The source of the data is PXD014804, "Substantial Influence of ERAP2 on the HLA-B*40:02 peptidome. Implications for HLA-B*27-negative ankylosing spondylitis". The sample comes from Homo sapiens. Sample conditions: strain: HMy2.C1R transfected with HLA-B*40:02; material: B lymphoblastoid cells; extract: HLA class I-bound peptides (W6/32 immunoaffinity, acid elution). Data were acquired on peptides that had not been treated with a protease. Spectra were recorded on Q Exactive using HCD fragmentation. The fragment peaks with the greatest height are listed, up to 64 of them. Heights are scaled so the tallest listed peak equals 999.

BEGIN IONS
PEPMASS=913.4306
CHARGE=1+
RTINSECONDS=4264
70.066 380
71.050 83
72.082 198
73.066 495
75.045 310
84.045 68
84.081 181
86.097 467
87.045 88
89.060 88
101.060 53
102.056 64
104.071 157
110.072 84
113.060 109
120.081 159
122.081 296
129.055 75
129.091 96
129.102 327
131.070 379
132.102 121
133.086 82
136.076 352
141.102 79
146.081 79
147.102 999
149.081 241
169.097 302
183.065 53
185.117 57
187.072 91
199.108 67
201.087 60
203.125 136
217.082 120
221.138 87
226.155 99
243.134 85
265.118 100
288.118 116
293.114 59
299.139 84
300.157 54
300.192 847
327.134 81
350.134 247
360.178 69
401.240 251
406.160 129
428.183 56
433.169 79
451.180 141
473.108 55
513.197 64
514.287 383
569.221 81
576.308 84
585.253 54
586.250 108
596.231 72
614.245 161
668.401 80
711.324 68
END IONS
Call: GEYYTPAL (95%)
Elemental formula: C43H60N8O14
Share of listed intensity explained: 31%
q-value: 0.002
Source protein: A-kinase anchor protein 9 (AKAP9, Q99996)
Protein positions: 1211-1218
Species: Homo sapiens
Labelled peaks:
  300.192 y(3)
  86.097 Imm-L/I
  70.066 Imm-P
  136.076 Imm-Y
  401.240 y(4)
  350.134 b(3)
  614.245 b(5)
  132.102 y(1)
  586.250 a(5)
  187.072 b(2)
  596.231 b(5)-H2O
  84.045 Imm-E-H2O
  513.197 b(4)
  102.056 Imm-E
  428.183 YYT internal